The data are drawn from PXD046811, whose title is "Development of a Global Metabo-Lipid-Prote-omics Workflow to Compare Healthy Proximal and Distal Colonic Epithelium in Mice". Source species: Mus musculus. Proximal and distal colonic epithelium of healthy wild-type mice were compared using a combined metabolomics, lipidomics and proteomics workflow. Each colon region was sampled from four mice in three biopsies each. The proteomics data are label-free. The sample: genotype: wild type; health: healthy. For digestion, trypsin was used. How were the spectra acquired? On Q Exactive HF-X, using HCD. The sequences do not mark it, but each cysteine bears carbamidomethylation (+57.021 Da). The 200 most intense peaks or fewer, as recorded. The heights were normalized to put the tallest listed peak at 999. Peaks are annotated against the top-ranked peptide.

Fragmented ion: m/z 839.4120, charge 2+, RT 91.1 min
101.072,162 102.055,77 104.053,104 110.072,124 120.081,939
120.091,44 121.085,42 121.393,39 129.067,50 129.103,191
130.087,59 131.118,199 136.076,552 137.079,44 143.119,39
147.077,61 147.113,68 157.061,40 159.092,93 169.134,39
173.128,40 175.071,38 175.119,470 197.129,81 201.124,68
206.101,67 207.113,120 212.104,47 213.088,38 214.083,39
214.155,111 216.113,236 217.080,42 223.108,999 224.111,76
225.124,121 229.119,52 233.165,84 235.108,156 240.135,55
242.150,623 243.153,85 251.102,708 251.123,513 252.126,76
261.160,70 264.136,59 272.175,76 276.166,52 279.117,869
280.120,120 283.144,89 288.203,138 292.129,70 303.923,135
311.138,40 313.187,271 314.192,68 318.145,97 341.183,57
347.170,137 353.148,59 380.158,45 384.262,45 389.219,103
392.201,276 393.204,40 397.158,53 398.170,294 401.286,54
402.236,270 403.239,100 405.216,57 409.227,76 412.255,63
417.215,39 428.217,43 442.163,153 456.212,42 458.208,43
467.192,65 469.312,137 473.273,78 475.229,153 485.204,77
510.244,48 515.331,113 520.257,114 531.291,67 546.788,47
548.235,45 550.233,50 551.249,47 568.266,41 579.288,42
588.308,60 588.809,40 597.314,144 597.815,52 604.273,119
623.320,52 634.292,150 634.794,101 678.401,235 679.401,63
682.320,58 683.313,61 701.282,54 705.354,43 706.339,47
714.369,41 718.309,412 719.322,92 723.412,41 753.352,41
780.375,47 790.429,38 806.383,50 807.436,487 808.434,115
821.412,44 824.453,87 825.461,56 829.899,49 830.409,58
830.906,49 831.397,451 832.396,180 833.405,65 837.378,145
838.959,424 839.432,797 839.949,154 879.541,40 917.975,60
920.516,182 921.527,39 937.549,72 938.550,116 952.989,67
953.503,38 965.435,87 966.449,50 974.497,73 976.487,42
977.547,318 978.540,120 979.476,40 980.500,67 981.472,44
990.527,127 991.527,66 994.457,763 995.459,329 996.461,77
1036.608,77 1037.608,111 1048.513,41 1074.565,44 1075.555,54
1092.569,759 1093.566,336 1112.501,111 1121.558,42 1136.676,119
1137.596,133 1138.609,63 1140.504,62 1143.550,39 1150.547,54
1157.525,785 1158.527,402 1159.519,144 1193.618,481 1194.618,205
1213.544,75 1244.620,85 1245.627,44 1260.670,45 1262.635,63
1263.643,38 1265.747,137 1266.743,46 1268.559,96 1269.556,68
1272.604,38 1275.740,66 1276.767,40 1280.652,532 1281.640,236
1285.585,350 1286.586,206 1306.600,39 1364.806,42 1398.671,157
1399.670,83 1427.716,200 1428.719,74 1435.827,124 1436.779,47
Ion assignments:
ion	m/z
y1 +R	175.119
y2 +I	288.203
y3 +I	401.286
y4 +N	515.331
y5 +Y	678.401
y6 +E	807.436
y7 +I	920.516
y8 +G	977.547
y9 +N[+0.9840]	1092.569
y9^2	546.788
y10 +T	1193.618
y10^2	597.314
y11 +S	1280.652
y12 +F	1427.716
y12^2	714.369
b2 +SY	251.102
b3 +F	398.170
b4 +S	485.204
b6 +TN[+0.9840]	701.282
y3-NH3	384.262
y9-H2O	1074.565
y9-NH3	1075.555
y10-H2O^2	588.308
y11-H2O	1262.635
y12-H2O^2	705.354
b3-H2O	380.158
b4-H2O	467.192
a2	223.108
precursor-H2O^2	830.409
immonium E	102.055
immonium F	120.081
immonium Y	136.076
immonium F M+1	121.085
immonium Y M+1	137.079
a2 M+1	224.111
y10-H2O^2 M+1	588.809
y10^2 M+1	597.815
y5 M+1	679.401
y6 M+1	808.434
precursor-H2O^2 M+1	830.906
y7 M+1	921.527
y9 M+1	1093.566
y10 M+1	1194.618
y11-H2O M+1	1263.643
y12 M+1	1428.719
Proposed peptide: SYFSTN[+0.9840]GIEYNIIR (high)
Mods: deamidation on N6
Molecular formula: C76H112N18O25
Theoretical neutral mass: 1676.8046 Da
Intensity explained: 34%
Cleavages seen: 12 of 13
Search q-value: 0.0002
Source protein: Lysosomal acid glucosylceramidase (Gba1, P17439)
Residues: 126-139
Taxon: Mus musculus
Neutral mass: 1676.809 Da